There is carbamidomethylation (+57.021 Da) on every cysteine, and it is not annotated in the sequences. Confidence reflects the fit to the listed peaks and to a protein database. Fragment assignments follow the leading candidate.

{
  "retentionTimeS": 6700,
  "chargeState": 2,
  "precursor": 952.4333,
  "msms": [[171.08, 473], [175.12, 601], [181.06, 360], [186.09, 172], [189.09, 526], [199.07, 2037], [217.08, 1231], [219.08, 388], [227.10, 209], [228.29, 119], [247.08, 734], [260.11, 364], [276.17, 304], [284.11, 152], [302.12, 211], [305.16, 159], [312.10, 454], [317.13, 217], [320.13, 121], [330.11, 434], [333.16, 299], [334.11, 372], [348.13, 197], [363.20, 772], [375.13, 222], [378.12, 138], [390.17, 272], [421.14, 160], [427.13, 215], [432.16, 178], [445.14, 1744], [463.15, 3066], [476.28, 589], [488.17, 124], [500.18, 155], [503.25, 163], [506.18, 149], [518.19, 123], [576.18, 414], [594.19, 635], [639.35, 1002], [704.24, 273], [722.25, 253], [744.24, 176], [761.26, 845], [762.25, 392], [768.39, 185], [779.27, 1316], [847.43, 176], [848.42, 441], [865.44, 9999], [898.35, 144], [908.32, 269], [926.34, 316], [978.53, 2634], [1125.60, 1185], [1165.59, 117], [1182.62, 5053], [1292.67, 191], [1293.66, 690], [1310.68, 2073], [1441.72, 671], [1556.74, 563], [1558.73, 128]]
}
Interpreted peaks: {"175.12": "y1", "186.09": "int(QG)", "189.09": "a2", "199.07": "b2-H2O", "217.08": "b2", "219.08": "int(SM)", "227.10": "int(PE)", "247.08": "int(MD)", "260.11": "int(MQ)", "276.17": "y2", "317.13": "int(MQG)", "320.13": "a3", "330.11": "b3-H2O", "333.16": "int(QGF)", "334.11": "int(SMD)", "348.13": "b3", "363.20": "y3", "375.13": "int(DMQ)", "378.12": "int(MDM)", "390.17": "int(PEY)", "432.16": "int(DMQG)", "445.14": "b4-H2O", "463.15": "b4", "476.28": "y4", "503.25": "int(IPEY)", "506.18": "int(MDMQ)", "576.18": "b5-H2O", "594.19": "b5", "639.35": "y5", "704.24": "b6-H2O", "722.25": "b6", "761.26": "b7-H2O", "762.25": "b7-NH3", "768.39": "y6", "779.27": "b7", "847.43": "y7-H2O", "848.42": "y7-NH3", "865.44": "y7", "898.35": "a8", "908.32": "b8-H2O", "926.34": "b8", "978.53": "y8", "1125.60": "y9", "1165.59": "y10-NH3", "1182.62": "y10", "1292.67": "y11-H2O", "1293.66": "y11-NH3", "1310.68": "y11", "1441.72": "y12", "1556.74": "y13"}
Candidate: [Acetyl]-SSMDMQGFIPEYLSTR
Match probability: 65%
Precursor neutral mass: 1902.852 Da

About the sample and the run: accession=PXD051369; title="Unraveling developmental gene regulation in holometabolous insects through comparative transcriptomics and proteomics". Organism: Bombyx mori. Digest: trypsin. The instrument was Orbitrap Exploris 480, and the fragmentation method was HCD.